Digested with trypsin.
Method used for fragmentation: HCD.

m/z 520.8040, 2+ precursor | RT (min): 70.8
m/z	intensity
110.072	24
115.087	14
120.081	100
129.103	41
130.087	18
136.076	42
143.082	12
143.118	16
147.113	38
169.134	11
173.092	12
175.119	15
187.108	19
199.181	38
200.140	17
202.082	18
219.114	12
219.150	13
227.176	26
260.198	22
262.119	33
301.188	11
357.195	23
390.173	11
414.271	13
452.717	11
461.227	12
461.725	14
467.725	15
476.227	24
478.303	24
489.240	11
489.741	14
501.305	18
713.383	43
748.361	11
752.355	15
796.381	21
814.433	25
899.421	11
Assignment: LLTPDSPIGK (confidence 0.99)
PTMs: none | Calculated monoisotopic mass: 1039.5914 Da | Precursor mass error: +2.0 ppm | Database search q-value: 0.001 | Measured neutral mass: 1039.593 Da | Termini: one end was not made by the enzyme
Matched peaks:
713.383 → y(7)
129.103 → y(1)-H2O
199.181 → a(2)
147.113 → y(1)
227.176 → b(2)
814.433 → y(8)
357.195 → y(7)^2+
187.108 → y(2)-NH3
501.305 → y(5)
130.087 → y(1)-NH3
414.271 → y(4)